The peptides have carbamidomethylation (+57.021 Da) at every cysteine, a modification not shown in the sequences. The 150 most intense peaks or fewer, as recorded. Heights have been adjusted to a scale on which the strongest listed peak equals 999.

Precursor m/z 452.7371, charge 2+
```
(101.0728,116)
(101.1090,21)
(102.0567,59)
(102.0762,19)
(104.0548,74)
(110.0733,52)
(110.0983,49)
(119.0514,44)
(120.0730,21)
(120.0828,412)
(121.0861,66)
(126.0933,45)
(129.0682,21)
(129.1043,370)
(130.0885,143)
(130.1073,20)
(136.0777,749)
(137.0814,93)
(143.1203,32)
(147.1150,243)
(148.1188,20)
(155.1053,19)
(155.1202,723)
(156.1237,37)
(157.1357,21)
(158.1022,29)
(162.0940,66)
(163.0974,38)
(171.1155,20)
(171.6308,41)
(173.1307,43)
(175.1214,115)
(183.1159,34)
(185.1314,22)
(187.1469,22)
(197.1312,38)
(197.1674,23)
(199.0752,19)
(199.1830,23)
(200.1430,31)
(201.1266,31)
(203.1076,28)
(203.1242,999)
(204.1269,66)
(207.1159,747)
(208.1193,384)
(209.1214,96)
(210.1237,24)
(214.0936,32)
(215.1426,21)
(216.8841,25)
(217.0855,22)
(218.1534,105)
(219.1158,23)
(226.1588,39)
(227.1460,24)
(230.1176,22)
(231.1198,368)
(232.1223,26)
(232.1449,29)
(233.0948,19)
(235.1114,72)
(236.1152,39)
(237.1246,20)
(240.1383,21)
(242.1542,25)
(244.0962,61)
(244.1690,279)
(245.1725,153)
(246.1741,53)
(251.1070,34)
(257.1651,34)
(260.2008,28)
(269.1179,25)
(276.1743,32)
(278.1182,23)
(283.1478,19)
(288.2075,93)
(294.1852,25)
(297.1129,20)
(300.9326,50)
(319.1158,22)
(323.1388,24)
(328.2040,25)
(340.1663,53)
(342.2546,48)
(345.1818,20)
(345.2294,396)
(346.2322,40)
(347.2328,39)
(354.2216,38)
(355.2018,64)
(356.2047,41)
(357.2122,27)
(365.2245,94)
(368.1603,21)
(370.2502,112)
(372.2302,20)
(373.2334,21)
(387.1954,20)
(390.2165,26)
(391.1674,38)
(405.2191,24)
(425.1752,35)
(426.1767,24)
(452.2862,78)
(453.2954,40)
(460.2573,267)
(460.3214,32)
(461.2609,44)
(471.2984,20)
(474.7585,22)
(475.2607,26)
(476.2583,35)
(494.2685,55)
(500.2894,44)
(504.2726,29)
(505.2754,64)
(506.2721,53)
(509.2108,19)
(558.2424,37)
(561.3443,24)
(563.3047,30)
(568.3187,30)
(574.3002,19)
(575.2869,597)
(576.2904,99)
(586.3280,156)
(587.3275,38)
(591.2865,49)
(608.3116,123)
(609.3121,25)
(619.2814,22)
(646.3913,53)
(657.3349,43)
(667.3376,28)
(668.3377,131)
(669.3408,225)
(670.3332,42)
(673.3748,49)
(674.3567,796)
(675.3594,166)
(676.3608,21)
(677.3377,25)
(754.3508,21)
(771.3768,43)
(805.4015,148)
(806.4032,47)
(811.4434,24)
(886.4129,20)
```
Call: VMVN(deam)DLGR
Confidence in the match: 99%
Theoretical neutral mass: 903.4484 Da; Share of listed intensity explained: 32%; Cleavages seen: 7 of 7; Protein match: Translation initiation factor IF-2 (infB, A0A1D2K5S3)
Annotated peaks: 175.12: y1, 232.14: y2, 345.23: y3, 460.26: y4, 575.29: y5, 674.36: y6, 805.40: y7, 231.12: b2, 328.20: y3-17, 657.33: y6-17, 203.12: a2, 104.05: immonium M, 204.13: a2 M+1, 232.12: b2 M+1, 346.23: y3 M+1, 461.26: y4 M+1, 576.29: y5 M+1, 675.36: y6 M+1, 676.36: y6 M+2, 806.40: y7 M+1

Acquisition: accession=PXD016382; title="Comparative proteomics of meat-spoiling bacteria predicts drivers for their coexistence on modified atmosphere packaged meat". Sample details: material: bacterial cells; medium: meat simulation medium; time: exponential growth phase. Protease: trypsin. For these measurements the instrument was Q Exactive HF-X and fragmentation was done by HCD.